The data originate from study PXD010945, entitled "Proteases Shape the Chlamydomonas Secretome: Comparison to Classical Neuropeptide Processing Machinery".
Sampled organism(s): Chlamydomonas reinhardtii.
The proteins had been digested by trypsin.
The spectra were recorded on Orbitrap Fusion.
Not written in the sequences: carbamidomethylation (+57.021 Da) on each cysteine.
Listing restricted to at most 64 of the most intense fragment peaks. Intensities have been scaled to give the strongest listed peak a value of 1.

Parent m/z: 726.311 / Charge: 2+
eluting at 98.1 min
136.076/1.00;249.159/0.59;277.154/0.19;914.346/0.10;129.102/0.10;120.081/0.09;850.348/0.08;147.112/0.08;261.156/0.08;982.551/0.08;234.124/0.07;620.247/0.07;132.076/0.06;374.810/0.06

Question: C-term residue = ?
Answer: Residue: lysine (K).

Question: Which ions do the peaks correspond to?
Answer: imm F at 120.08 | y_1-H2O at 129.10 | imm Y at 136.08 | y_1 at 147.11 | a_2 at 249.16 | y_2 at 261.16 | b_2 at 277.15 | y_5 at 620.25 | y_7 at 914.35

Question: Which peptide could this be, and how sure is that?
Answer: YLNFFM(ox)EDDNK (confidence 0.99)

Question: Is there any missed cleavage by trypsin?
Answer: The peptide contains none.

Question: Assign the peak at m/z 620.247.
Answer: The peak at m/z 620.247 belongs to y_5, i.e. the last 5 residues (EDDNK), charge 1+.

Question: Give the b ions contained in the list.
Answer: b2.